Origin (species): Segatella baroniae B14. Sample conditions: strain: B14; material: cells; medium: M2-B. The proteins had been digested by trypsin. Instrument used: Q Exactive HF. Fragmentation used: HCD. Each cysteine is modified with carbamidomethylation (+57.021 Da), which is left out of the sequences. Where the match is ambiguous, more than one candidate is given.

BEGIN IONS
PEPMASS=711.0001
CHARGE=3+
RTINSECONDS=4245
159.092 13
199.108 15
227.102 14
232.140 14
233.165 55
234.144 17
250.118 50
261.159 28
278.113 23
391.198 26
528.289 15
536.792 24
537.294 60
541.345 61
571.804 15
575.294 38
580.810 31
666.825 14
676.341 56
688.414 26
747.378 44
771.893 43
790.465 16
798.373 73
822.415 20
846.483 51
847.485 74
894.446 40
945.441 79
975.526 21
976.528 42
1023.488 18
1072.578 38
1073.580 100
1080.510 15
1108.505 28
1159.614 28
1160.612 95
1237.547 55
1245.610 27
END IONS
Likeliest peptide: SVRPQDDFYEFATGGWQK
Confidence: 0.90
Close rivals: none
Mods: none
Molecular formula: C97H135N25O30
Explained intensity: 31%
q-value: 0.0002
Protein: Endopeptidase PepO (pepO, D8DYM9)
Species: Segatella baroniae
Neutral mass: 2129.978 Da
Order not fixed by the main ion series: S1-D7, G14-K18
Peak assignments: b8 945.441, b7 798.373, y6 676.341, b10 1237.547, y7 747.378, y8 894.446, y5 575.294, b9 1108.505, y9 1023.488, a9 1080.510, Imm-W 159.092
Probably co-isolated: FISPEGTFPVIGR, charge 2, m/z 710.38; its peaks: y2 232.140, b2 261.159, y5 541.345, y6 688.414, y8 846.483, y9 975.526, y10 1072.578, y11 1159.614